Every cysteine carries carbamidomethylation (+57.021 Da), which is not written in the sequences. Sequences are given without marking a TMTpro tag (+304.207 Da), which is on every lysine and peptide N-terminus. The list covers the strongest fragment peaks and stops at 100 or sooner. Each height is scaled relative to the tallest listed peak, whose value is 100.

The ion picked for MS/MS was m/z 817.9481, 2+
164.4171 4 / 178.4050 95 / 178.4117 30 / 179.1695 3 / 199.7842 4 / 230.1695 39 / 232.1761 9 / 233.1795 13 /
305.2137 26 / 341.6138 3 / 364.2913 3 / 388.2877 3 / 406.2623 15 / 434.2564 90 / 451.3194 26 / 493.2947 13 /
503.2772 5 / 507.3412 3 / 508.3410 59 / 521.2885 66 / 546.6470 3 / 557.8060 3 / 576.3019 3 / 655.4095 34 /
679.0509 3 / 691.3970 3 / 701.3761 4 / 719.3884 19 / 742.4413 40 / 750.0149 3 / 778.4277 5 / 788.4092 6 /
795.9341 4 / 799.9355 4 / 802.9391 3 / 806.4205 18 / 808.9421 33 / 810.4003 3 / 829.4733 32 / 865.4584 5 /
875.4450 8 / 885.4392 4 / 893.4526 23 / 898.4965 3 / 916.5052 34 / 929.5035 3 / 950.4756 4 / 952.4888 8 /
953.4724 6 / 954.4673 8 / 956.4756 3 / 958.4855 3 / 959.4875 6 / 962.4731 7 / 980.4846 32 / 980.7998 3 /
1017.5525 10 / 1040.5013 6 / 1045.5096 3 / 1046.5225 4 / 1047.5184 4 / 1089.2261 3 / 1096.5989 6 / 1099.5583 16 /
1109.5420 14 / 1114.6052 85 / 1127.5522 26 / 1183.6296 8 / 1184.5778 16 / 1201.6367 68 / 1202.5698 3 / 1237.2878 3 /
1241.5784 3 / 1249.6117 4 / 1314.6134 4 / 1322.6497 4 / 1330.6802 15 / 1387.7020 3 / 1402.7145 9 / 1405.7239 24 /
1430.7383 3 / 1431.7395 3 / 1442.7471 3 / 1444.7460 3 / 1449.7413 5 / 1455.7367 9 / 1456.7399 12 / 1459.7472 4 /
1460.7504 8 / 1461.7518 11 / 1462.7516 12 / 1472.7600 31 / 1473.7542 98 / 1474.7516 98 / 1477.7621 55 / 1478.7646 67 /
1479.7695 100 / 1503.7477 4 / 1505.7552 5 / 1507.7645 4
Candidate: ESPTSSSFGK
Assignment confidence: 99%
Modified residues: only the fixed ones | Chemical formula: C59[13C]14H117N13[15N]4O24 | Precursor mass error: +0.5 ppm | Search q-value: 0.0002 | Protein match: Zinc finger protein 318 (ZNF318, Q5VUA4) | Order not shown by the fragments: none
Fragment ions: intact tag 305.21 | a1 406.26 | b1 434.26 | y1 451.32 | a2 493.29 | b2-H2O 503.28 | y2 508.34 | b2 521.29 | y8²⁺ 557.81 | y3 655.41 | a4 691.40 | b4-H2O 701.38 | b4 719.39 | y4 742.44 | a5 778.43 | b5-H2O 788.41 | b5 806.42 | parent-H2O²⁺ 808.94 | y5 829.47 | a6 865.46 | b6-H2O 875.45 | b6 893.45 | y6-H2O 898.50 | y6 916.51 | a7 952.49 | b7-H2O 962.47 | b7 980.48 | y7 1017.55 | y8-H2O 1096.60 | a8 1099.56 | b8-H2O 1109.54 | y8 1114.61 | b8 1127.55 | y9-H2O 1183.63 | b9 1184.58 | y9 1201.64

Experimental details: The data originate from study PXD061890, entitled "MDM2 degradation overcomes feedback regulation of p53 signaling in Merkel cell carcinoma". Species sampled: Homo sapiens. The digesting enzyme was trypsin. Instrument = Orbitrap Fusion Lumos; fragmentation = HCD.